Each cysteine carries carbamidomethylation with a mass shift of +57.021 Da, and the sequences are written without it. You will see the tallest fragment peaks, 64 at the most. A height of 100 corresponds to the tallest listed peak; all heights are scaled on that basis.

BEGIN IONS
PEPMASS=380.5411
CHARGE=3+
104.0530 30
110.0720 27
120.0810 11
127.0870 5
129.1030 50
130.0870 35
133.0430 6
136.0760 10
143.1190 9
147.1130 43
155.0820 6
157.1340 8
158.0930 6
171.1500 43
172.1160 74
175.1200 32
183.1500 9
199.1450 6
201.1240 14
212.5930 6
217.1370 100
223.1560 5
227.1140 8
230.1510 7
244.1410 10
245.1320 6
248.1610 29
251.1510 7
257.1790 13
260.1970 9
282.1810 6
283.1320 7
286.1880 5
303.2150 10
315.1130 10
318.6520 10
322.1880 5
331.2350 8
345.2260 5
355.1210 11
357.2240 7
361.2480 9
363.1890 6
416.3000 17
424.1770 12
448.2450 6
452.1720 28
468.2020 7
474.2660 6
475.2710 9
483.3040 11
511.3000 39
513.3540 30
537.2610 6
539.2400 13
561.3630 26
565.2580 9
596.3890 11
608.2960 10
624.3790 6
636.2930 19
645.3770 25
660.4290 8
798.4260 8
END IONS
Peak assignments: 147.11 y1 +K | 260.20 y2 +I | 331.24 y3 +A | 798.43 y7 | 448.25 y8++ +P | 245.13 b2 +MI | 129.10 y1-H2O | 130.09 y1-NH3 | 217.14 a2 | 315.11 PGC internal | 322.19 HIA internal | 355.12 GCH internal | 452.17 PGCH internal | 468.20 GCHI internal | 565.26 PGCHI internal | 636.29 PGCHIA internal | 104.05 M immonium | 110.07 H immonium | 133.04 C(cam) immonium
Hits:
* MIPGCHIAIK 99%
Molecular formula: C50H86N14O12S2 | Monoisotopic mass: 1138.5991 Da | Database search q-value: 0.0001 | From protein: Large ribosomal subunit protein uL5m (mrpl7, Q1K6P0) | Protein positions: 320-329 | Organism: Neurospora crassa | Residues whose order the peaks leave open: M1-I2, G4-I7

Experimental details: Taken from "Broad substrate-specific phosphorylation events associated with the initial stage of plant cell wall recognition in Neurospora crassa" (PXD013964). Organism(s): Neurospora crassa. Sample details: strain: FGSC 2489; genotype: wild type; medium: Vogel's salts, pre-grown on 2% sucrose; treatment: cellobiose; dose: 0.5%; time: 2 minute. Enzyme: trypsin. MS instrument: Q Exactive.